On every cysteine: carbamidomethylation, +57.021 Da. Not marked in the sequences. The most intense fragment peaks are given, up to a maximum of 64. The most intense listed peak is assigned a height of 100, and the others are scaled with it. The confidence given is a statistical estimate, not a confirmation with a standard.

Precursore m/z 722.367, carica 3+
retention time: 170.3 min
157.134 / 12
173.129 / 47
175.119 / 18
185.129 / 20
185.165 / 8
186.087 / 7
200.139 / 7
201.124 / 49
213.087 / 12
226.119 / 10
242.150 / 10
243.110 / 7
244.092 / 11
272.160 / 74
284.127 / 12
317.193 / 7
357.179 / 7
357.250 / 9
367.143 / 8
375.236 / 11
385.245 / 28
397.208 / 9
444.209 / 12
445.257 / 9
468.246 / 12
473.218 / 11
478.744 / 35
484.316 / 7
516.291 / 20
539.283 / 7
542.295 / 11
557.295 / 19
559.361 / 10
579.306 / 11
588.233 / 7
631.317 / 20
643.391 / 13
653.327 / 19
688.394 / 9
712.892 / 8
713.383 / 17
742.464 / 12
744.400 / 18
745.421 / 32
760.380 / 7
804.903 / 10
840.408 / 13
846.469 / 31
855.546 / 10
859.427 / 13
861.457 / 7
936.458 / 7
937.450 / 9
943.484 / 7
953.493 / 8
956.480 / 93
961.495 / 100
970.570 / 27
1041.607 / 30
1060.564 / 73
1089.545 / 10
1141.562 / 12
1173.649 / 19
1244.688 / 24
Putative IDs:
  SLDQLPADLAGQPDLDAAAQR (99%)
Modifications: none; Matched intensity: 37%; Observed mass: 2164.079 Da; Order not shown by the fragments: S1-L2, D3-Q4, P6-D8, G11-Q12, A18-Q20
Fragment ions: 173.129 = a2 | 175.119 = y1 | 201.124 = b2 | 242.150 = internal LAG | 284.127 = internal PAD | 357.179 = internal LDQ | 397.208 = internal LPAD | 444.209 = b4 | 445.257 = y4 | 468.246 = internal PADLA | 478.744 = y9^2 | 516.291 = y5 | 539.283 = b5-H2O | 557.295 = b5 | 631.317 = y6 | 744.400 = y7 | 804.903 = y16^2 | 840.408 = b8 | 859.427 = y8 | 953.493 = b9 | 956.480 = y9 | 1141.562 = y11
Apparently also in the isolation window: SIALVDTGEALSLR/2 at m/z 722.90, with 272.160 = b3 | 375.236 = y3 | 385.245 = b4 | 484.316 = b5 | 559.361 = y5 | 688.394 = y6 | 745.421 = y7 | 846.469 = y8 | 961.495 = y9 | 1060.564 = y10 | 1173.649 = y11 | 1244.688 = y12

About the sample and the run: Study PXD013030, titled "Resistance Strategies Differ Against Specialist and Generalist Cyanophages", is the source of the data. The sample: organism: Synechococcus; treatment: cyanophage infection. Digestion: trypsin. MS/MS on Q Exactive, fragmentation by HCD.